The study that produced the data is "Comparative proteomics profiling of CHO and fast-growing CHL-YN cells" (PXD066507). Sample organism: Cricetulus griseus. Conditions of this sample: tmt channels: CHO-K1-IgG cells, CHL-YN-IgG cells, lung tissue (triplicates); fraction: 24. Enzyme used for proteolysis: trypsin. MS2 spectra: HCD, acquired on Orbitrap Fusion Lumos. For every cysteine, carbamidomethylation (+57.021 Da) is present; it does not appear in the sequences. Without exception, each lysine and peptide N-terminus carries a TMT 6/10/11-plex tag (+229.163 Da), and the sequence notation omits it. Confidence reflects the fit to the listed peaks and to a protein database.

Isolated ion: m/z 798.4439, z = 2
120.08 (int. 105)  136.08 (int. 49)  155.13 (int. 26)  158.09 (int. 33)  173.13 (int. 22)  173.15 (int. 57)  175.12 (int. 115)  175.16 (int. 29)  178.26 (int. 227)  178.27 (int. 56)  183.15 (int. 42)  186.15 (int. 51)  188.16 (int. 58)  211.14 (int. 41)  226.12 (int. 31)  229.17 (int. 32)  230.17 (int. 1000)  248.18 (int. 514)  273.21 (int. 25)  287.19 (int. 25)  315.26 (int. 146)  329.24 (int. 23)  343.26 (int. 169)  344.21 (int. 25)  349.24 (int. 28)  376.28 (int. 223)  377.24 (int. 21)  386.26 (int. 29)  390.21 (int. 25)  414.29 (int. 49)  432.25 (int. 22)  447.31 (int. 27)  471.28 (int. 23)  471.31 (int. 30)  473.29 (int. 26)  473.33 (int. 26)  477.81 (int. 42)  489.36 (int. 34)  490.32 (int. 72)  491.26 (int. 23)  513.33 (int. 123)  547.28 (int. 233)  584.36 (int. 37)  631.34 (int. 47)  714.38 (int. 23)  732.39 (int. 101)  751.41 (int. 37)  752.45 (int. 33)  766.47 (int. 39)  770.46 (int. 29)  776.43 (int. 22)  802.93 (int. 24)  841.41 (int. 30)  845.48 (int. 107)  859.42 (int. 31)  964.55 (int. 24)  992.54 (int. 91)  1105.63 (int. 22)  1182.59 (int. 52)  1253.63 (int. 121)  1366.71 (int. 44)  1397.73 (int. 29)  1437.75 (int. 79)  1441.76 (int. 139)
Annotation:
ion	m/z
whole tag	230.17
b1+	343.26
a1+	315.26
y12+	1253.63
y1+	175.12
b6+	845.48
imm. F	120.08
b5+	732.39
b7+	992.54
y11+	1182.59
b2+	414.29
b4+	631.34
y7+	751.41
y1-NH3+	158.09
b3+	471.31
y4+	390.21
a7+	964.55
b5-H2O+	714.38
y5+	491.26
b8+	1105.63
Proposed peptide: LAGCTIFITGASR
Reliability: 99%
Chemical formula: C67[13C]4H119N18[15N]O20S
Calculated mass: 1594.8704 Da
Precursor error: +1.8 ppm
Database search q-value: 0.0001